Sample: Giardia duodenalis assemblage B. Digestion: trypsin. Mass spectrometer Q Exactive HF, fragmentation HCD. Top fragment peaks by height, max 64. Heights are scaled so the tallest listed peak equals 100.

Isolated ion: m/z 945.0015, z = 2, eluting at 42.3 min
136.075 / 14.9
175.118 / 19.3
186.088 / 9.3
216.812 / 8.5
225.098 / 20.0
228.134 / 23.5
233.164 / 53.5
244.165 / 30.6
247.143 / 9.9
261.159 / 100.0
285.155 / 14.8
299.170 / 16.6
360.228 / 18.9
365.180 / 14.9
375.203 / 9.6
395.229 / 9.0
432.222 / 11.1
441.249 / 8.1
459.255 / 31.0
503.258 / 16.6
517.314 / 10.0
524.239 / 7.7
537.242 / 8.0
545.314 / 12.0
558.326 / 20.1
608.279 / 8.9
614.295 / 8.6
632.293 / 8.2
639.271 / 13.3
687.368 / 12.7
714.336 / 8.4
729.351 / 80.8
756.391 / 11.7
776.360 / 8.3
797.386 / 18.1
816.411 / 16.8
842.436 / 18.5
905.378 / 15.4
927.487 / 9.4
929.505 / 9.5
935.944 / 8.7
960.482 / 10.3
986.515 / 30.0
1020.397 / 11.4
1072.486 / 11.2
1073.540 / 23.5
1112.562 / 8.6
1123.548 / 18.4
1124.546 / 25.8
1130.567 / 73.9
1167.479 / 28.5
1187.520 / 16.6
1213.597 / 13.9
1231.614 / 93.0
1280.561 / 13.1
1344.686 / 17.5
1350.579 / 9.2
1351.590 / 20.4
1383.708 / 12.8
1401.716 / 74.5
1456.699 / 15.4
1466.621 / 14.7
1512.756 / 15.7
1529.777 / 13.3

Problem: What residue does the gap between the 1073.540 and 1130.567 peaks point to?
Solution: A residue mass of 57.021, that of glycine (G), matches the observed gap of 57.027.

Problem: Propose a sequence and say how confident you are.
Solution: {"IFVQGLTGSGLEEVGGTPK": "very high, 99%"}

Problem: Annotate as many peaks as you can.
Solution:
mz,ion
261.159,b2
1231.614,y13
1401.716,y15
1130.567,y12
233.164,a2
459.255,y5
244.165,y2
986.515,y10
228.134,internal-VQ
1073.540,y11
558.326,y6
360.228,b3
1344.686,y14
816.411,y8
299.170,internal-QGL
1512.756,y16-NH3
285.155,internal-VQG
1213.597,y13-H2O
1529.777,y16
1383.708,y15-H2O
687.368,y7
545.314,b5
756.391,y16-H2O++
432.222,internal-FVQG
517.314,a5
247.143,internal-FV
375.203,internal-FVQ
186.088,internal-QG
1112.562,y12-H2O
441.249,y5-H2O

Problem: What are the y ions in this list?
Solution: y2, y5, y6, y7, y8, y10, y11, y12, y13, y14, y15 and y16.